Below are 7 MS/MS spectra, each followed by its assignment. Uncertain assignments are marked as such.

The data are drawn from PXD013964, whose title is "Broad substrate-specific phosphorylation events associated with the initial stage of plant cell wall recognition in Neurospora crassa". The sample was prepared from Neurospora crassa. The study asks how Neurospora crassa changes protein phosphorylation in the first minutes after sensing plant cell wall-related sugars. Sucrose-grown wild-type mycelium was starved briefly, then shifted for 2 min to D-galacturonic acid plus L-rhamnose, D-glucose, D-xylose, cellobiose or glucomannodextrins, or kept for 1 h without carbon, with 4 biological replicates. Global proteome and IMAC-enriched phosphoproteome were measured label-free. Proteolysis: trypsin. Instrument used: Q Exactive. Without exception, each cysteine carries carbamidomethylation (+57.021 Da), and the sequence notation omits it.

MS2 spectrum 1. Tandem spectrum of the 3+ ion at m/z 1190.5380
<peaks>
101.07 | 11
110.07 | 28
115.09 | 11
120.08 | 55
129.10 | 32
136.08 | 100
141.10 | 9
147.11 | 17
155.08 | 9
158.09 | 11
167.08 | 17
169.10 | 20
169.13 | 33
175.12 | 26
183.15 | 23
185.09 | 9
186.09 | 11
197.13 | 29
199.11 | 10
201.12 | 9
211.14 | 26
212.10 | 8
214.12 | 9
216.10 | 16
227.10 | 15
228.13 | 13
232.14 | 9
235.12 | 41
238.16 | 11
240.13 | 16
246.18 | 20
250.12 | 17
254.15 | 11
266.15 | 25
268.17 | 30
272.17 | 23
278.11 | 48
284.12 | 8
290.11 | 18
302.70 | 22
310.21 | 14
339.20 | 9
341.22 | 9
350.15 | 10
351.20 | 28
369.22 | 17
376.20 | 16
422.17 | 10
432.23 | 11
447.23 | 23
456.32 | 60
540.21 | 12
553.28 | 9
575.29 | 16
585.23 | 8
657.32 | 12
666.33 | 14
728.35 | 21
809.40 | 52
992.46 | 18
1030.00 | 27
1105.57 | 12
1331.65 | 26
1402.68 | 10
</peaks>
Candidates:
1. GSYNYNTQAVNSLPHDHGLAPEIGGS(ph)PHQAGSGR with an M+1 precursor 80%
What each peak is:
101.07: Imm-Q
110.07: Imm-H
136.08: Imm-Y
158.09: y1-NH3
175.12: y1
216.10: int(AGS)
228.13: int(IGG)
232.14: y2
290.11: b3-H2O
339.20: int(GLAP)
350.15: int(PHD)
376.20: y4
422.17: b4
447.23: y5
553.28: y12-H3PO4++
575.29: y6
585.23: b5
657.32: int(PHDHGL)
666.33: y14-H3PO4++
809.40: y8
1030.00: y21-H3PO4++
1331.65: y14-H3PO4
1402.68: y15-H3PO4

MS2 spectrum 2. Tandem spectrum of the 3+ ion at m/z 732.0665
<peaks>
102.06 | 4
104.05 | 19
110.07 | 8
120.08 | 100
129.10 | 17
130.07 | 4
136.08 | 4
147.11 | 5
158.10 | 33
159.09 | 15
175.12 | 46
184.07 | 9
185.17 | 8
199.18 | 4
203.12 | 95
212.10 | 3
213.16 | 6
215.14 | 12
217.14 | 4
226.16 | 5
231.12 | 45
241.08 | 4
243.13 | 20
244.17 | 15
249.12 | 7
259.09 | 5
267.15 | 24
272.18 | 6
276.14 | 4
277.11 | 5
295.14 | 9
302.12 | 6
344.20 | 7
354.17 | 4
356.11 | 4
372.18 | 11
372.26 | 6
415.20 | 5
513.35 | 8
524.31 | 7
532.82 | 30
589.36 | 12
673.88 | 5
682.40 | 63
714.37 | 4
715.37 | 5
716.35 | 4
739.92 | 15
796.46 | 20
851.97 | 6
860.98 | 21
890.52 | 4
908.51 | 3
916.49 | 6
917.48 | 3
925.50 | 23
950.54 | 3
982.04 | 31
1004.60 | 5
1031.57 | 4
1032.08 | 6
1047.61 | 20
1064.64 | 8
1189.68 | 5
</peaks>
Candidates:
1. MVLEELDWLPSPNRPLKR with an M+1 precursor 99%
PTMs: none
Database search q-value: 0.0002
What each peak is:
102.06: Imm-E
104.05: Imm-M
159.09: Imm-W
175.12: y1
185.17: int(VL-CO)
203.12: a2
212.10: int(PN)
213.16: int(VL)
215.14: int(LE-CO)
231.12: b2
243.13: int(LE)
302.12: int(DW)
344.20: b3
354.17: int(LEE-H2O)
372.18: int(LEE)
415.20: int(LDW)
513.35: y4
524.31: y9-NH3++
532.82: y9++
589.36: y10++
673.88: y11-NH3++
682.40: y11++
715.37: b6
739.92: y12++
796.46: y13++
851.97: y14-H2O++
860.98: y14++
916.49: y15-H2O++
925.50: y15++
982.04: y16++
1031.57: y17++
1047.61: y9-NH3
1064.64: y9

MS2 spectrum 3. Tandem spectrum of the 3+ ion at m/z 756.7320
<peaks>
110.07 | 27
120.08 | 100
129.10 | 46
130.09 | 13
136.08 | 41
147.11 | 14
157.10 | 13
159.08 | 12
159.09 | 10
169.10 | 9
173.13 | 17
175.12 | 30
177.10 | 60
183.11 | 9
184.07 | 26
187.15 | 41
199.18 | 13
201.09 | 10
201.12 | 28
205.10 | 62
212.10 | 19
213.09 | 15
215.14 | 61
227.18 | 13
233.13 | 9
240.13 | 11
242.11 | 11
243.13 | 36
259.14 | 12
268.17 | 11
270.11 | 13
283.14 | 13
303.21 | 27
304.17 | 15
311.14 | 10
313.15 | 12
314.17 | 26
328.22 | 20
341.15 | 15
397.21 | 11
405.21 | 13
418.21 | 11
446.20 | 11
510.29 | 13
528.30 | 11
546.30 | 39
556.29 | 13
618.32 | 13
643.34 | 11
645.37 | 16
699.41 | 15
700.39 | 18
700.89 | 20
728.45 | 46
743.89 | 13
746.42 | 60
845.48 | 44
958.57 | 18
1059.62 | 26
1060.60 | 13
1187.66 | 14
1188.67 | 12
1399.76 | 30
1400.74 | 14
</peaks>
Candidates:
1. GFVTGTAFSPDGATLVTVGADRK with an M+1 precursor 99%
PTMs: none
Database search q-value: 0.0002
What each peak is:
120.08: Imm-F
129.10: y1-H2O
130.09: y1-NH3
147.11: y1
157.10: int(VG)
159.08: int(TG)
173.13: int(VT-CO)
177.10: a2
183.11: int(VT-H2O)
187.15: int(TL-CO)
201.12: int(VT)
205.10: b2
213.09: int(PD)
215.14: int(TL)
270.11: int(PDG)
303.21: y2
304.17: b3
341.15: int(PDGA)
405.21: b4
546.30: y5
643.34: y13-NH3++
645.37: y6
700.39: y14++
700.89: y14++ iso1
743.89: y15++
746.42: y7
845.48: y8
958.57: y9
1059.62: y10
1399.76: y14

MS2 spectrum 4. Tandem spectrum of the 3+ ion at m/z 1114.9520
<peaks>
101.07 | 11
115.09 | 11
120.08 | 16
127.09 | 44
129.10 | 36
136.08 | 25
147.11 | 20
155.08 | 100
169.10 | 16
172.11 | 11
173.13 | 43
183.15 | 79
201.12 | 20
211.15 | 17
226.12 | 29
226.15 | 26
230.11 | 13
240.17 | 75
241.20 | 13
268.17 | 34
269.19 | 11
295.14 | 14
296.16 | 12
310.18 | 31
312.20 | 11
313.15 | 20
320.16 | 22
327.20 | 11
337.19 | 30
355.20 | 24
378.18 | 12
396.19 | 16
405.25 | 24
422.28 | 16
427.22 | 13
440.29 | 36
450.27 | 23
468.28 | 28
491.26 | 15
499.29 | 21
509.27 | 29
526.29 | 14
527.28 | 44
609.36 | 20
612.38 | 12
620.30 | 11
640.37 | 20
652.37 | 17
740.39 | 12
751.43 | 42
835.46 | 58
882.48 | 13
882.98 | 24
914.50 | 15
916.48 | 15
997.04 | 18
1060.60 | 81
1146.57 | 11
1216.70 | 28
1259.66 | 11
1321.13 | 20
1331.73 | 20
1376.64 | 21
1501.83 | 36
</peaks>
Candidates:
1. SIGPIPAGSTLIFETELIGIDGVPKPESIVYK with an M+2 precursor 90%
PTMs: none
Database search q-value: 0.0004
What each peak is:
120.08: Imm-F
129.10: y1-H2O
136.08: Imm-Y
147.11: y1
173.13: a2
201.12: b2
226.12: int(PAG)
268.17: int(IGP)
310.18: y2
313.15: int(PAGS)
327.20: a4
337.19: b4-H2O
355.20: b4
422.28: int(VPKP)
427.22: int(PESI)
440.29: a5
450.27: b5-H2O
468.28: b5
526.29: int(PESIV)
527.28: int(PAGSTL)
609.36: y5
652.37: int(PKPESI)
835.46: y7
1060.60: y9
1216.70: y11
1331.73: y12
1501.83: y14

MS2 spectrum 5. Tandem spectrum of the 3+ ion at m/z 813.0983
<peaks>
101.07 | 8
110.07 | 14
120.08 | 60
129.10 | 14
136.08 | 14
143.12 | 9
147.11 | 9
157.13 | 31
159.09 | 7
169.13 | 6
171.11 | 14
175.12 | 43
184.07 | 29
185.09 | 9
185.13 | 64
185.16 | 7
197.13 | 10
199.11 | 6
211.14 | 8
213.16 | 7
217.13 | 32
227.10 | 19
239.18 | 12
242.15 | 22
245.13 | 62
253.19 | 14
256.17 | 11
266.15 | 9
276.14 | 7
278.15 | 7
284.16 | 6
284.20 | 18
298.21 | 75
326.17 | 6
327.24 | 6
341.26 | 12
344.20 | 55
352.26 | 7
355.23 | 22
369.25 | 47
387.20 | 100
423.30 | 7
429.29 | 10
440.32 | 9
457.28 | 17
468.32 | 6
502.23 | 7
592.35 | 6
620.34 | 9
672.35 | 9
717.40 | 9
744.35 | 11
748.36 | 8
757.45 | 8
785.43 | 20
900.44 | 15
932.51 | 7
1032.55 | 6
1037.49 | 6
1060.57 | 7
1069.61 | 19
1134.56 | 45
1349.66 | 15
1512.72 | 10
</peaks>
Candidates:
1. ALLAVPFVLYSQPHGVLEDPDR with an M+1 precursor 99%
PTMs: none
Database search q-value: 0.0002
What each peak is:
101.07: Imm-Q
110.07: Imm-H
120.08: Imm-F
136.08: Imm-Y
143.12: int(AV-CO)
157.13: a2
169.13: int(VP-CO)
171.11: int(AV)
175.12: y1
185.13: b2
185.16: int(VL-CO)
197.13: int(VP)
213.16: int(VL)
217.13: int(PF-CO)
245.13: int(PF)
284.20: int(LAV)
298.21: b3
341.26: a4
344.20: int(VPF)
369.25: b4
387.20: y3
440.32: a5
457.28: int(PFVL)
468.32: b5
502.23: y4
620.34: int(PFVLY)
744.35: y6
900.44: y8
1037.49: y9
1134.56: y10
1349.66: y12
1512.72: y13

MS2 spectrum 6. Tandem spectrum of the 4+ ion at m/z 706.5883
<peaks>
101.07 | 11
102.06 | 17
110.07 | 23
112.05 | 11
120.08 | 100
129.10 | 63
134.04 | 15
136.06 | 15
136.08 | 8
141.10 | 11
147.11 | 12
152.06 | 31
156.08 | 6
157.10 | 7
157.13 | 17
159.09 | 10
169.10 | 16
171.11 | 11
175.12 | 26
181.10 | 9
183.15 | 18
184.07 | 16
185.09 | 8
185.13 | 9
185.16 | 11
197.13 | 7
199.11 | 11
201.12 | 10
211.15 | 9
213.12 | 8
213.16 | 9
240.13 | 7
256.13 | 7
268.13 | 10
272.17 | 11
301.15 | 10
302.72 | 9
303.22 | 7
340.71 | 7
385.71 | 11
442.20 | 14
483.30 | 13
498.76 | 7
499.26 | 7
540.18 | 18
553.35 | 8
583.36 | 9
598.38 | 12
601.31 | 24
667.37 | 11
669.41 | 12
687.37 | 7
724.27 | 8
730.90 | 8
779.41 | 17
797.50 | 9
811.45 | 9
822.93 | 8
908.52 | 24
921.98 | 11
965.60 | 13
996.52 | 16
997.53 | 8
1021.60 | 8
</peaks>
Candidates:
1. RS(ph)TDPSPASPTSPSWSTPTLPYRPR with an M+2 precursor 55%
2. RST(ph)DPSPASPTSPSWSTPTLPYRPR with an M+2 precursor 30%
Positional isomers that this scan does not fully resolve.
What each peak is, taking the likeliest candidate:
136.08: Imm-Y
159.09: Imm-W
175.12: y1
272.17: y2
442.20: b4-H3PO4
540.18: b4
687.37: y11++
724.27: b6
779.41: y13++
822.93: y14++
921.98: y16++

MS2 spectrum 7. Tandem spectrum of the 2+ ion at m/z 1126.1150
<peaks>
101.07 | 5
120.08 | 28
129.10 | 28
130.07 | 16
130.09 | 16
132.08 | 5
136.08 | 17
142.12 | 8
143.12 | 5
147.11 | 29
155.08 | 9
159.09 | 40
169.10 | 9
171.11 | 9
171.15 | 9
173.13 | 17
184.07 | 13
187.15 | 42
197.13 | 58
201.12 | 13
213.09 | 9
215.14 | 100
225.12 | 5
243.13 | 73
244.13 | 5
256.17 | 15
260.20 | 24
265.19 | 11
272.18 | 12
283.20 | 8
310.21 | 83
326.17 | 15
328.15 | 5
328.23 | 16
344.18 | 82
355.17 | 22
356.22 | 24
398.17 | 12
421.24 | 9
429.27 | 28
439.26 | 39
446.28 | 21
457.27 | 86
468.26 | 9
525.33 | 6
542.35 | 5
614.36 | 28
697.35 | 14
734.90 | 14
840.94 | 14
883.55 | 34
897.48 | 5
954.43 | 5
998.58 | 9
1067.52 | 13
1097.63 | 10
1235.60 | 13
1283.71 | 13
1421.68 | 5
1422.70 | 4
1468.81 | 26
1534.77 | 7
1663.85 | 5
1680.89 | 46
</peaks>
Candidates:
1. ITLELPDGQWVDRLPAWIK with an M+1 precursor 99%
PTMs: none
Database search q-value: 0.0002
What each peak is:
101.07: Imm-Q
129.10: y1-H2O
130.09: y1-NH3
147.11: y1
159.09: Imm-W
169.10: int(PA)
187.15: a2
197.13: b2-H2O
213.09: int(PD)
215.14: b2
225.12: int(LE-H2O)
243.13: int(LE)
260.20: y2
310.21: b3-H2O
326.17: int(LPD)
328.23: b3
344.18: int(TLE)
356.22: int(LEL)
398.17: int(PDGQ)
429.27: a4
439.26: b4-H2O
446.28: y3
457.27: b4
468.26: int(LPAW)
614.36: y5
734.90: y12++
840.94: y14++
883.55: y7
897.48: y15++
998.58: y8
1097.63: y9
1283.71: y10
1468.81: y12
1663.85: y14-NH3
1680.89: y14